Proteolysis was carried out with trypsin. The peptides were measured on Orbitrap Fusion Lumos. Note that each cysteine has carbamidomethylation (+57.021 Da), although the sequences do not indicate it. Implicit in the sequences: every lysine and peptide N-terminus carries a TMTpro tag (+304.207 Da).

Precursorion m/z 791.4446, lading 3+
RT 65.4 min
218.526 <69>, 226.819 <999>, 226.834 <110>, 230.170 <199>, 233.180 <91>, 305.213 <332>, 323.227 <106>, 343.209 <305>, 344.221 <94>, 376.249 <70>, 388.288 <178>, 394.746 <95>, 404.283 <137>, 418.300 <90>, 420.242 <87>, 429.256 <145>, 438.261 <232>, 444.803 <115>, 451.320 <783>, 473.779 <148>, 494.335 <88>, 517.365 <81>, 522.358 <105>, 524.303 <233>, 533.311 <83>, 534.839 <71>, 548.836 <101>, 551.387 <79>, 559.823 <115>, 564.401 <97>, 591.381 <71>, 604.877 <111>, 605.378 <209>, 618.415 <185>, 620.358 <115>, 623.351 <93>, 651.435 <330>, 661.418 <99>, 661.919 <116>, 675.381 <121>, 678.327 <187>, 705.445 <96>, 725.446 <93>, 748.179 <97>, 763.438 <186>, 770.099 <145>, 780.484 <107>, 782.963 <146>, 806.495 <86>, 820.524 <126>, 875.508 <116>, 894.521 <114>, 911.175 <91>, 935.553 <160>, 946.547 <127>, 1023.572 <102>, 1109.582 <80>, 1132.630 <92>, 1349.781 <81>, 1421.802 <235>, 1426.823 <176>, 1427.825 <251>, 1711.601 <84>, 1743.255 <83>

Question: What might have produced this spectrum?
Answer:
#1 VTLSTSATANVENESLK (prob. 0.99)

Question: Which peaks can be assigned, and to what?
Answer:
tag ion: 305.213
b1: 404.283
y1: 451.320
y2: 564.401
b3: 618.415
y3: 651.435
b4: 705.445
y4: 780.484
b5: 806.495
b6-18: 875.508
y5: 894.521
b7-18: 946.547
y6: 1023.572

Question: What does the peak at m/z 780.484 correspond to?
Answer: m/z 780.484 is labelled y4, which refers to the last 4 residues (ESLK), charge 1+.

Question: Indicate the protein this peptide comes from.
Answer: Chalcone isomerase domain-containing protein (Bd1761, Q6MM80), residues 53 to 69.